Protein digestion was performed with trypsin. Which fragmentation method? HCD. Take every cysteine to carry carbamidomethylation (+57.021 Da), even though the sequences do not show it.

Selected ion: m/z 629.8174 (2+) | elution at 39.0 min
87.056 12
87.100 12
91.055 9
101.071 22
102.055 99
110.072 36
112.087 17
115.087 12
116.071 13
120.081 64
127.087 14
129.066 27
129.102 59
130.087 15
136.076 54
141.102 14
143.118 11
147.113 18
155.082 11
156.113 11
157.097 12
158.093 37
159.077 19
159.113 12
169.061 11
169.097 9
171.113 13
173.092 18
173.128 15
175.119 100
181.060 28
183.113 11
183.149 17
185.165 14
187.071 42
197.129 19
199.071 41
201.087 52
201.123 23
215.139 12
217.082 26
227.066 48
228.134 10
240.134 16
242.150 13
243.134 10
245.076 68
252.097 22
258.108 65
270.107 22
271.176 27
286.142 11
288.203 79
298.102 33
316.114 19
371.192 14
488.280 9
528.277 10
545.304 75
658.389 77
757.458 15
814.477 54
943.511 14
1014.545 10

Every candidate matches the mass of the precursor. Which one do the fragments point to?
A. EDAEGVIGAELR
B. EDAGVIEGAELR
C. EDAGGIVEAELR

A

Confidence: very high, 99%
Fragment annotation: internal-GA-CO 101.071, a1+ 102.055, immonium R-NH3 112.087, internal-GA 129.066, internal-GV-CO 129.102, internal-IG-CO 143.118, internal-GV 157.097, y1-NH3+ 158.093, internal-DA-CO 159.077, internal-IG 171.113, internal-AE-CO 173.092, y1+ 175.119, internal-DA 187.071, internal-AE 201.087, internal-EL-CO 215.139, a2+ 217.082, b2-H2O+ 227.066, internal-IGA 242.150, internal-EL 243.134, b2+ 245.076, internal-AEG 258.108, y2-NH3+ 271.176, internal-EGV 286.142, y2+ 288.203, b3-H2O+ 298.102, b3+ 316.114, internal-IGAE 371.192, y4+ 488.280, y5-NH3+ 528.277, y5+ 545.304, y6+ 658.389, y7+ 757.458, y8+ 814.477, y9+ 943.511